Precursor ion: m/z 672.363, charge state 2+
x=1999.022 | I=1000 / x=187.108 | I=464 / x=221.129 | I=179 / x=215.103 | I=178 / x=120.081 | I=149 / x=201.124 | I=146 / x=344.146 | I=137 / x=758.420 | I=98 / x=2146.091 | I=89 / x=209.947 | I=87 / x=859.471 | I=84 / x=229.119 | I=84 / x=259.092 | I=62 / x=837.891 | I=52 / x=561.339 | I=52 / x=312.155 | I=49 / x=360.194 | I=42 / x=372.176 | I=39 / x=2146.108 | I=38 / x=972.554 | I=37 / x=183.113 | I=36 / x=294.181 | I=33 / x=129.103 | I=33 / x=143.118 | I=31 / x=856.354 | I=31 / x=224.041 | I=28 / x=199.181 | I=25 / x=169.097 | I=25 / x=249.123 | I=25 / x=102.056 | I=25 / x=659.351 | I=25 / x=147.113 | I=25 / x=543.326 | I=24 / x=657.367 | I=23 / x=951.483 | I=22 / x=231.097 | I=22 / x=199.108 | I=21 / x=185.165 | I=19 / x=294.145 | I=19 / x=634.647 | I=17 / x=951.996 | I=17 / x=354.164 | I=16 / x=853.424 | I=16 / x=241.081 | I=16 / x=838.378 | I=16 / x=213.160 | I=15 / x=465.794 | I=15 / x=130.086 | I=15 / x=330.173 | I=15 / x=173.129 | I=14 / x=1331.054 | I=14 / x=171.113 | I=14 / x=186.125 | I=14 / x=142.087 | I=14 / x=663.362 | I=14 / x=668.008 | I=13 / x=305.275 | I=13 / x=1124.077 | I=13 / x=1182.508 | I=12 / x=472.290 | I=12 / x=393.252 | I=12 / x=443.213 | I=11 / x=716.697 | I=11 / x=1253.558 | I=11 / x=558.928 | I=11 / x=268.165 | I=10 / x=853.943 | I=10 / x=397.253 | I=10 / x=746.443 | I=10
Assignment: EELLTVFDHLK - very high
Mods: none
Molecular formula: C62H98N14O19
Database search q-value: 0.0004
Observed mass: 1342.711 Da
Order not shown by the fragments: F7-D8, H9-L10
Peak labels: 102.056 a1 | 120.081 Imm-F | 129.103 y1-H2O | 130.086 y1-NH3 | 147.113 y1 | 231.097 a2 | 241.081 b2-H2O | 259.092 b2 | 330.173 y5^2+ | 354.164 b3-H2O | 372.176 b3 | 397.253 y3 | 543.326 y9^2+ | 659.351 y5 | 663.362 precursor-H2O^2+ | 758.420 y6 | 859.471 y7 | 972.554 y8

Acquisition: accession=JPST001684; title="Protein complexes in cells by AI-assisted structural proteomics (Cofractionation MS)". Taxonomy: Bacillus subtilis subsp. subtilis str. 168. Recorded for this sample: strain: 168. The protease here was trypsin. The data come from Q Exactive.